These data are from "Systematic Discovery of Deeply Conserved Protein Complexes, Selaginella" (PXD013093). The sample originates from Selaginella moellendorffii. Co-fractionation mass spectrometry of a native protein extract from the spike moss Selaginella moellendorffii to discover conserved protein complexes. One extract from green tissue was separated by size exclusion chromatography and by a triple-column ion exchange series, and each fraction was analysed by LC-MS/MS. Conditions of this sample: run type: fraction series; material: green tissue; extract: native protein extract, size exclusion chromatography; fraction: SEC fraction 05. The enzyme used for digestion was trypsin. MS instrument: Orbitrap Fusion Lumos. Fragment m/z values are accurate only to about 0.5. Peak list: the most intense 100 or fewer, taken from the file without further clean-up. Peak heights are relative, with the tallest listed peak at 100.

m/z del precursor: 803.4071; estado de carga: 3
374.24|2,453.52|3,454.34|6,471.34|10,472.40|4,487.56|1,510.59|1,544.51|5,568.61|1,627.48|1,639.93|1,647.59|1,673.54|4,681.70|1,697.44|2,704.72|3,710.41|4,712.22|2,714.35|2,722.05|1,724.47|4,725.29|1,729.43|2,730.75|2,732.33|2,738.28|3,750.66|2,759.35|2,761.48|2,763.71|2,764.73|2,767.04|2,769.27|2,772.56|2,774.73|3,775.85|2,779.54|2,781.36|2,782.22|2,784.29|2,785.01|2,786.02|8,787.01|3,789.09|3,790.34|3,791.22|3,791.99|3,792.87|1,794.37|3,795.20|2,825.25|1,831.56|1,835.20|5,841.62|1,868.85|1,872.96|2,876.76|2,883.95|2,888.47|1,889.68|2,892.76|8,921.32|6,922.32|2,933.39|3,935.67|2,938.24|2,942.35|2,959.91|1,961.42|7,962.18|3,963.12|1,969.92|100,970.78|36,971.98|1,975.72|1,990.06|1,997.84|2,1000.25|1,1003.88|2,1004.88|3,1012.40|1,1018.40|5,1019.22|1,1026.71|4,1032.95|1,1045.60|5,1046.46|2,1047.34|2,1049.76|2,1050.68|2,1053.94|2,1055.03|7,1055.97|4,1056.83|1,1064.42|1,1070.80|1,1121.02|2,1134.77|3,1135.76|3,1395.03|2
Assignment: SNVGLPPPEVQLQNMMEGLAQR, probability 99%
Calculated mass: 2407.1988 Da | Error: +0.3 ppm | Explained intensity: 36%
Peak identities: 374.24 -> y3; 454.34 -> b5-NH3; 471.34 -> b5; 472.40 -> b5 13C; 544.51 -> y5; 673.54 -> y6; 921.32 -> y16++; 969.92 -> y17++